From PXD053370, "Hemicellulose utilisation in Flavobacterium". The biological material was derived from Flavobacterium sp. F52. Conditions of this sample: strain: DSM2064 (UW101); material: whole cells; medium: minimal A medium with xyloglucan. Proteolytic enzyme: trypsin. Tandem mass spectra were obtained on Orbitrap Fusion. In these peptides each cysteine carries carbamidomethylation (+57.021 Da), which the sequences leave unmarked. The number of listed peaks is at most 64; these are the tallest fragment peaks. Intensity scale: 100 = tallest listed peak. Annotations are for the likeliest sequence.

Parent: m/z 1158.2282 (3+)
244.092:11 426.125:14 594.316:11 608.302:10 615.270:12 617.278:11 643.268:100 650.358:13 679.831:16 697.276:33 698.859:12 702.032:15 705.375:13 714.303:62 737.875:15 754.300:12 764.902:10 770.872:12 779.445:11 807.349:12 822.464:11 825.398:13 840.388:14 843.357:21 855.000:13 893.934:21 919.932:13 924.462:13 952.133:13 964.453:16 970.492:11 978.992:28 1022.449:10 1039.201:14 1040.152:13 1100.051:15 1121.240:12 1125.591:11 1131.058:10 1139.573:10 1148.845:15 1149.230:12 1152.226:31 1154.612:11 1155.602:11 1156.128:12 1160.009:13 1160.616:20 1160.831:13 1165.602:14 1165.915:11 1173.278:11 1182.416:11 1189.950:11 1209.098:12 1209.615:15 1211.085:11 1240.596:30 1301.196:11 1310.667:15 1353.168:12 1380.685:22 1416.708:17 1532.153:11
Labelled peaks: y(12) (1310.667) | y(16)++ (893.934) | y(18)++ +AV (978.992) | y(20)++ +LE (1100.051) | y(22)++ +SM (1209.098) | b(2) +NE (244.092) | b(6) (643.268) | b(7) +A (714.303) | b(7)-NH3 (697.276) | b(8)-NH3 (754.300) | a(6) (615.270) | parent-H2O+++ (1152.226)
Possible sequences:
#1 NEDGNLAGATISMLEAVQNAYNHLNVSADEALK (strong, 90%)
Molecular formula: C146H234N42O54S
Monoisotopic mass: 3471.6576 Da
Precursor error: +1.5 ppm
Intensity explained: 34%
Cleavages seen: 8 of 32
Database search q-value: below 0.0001
Measured neutral mass: 3471.663 Da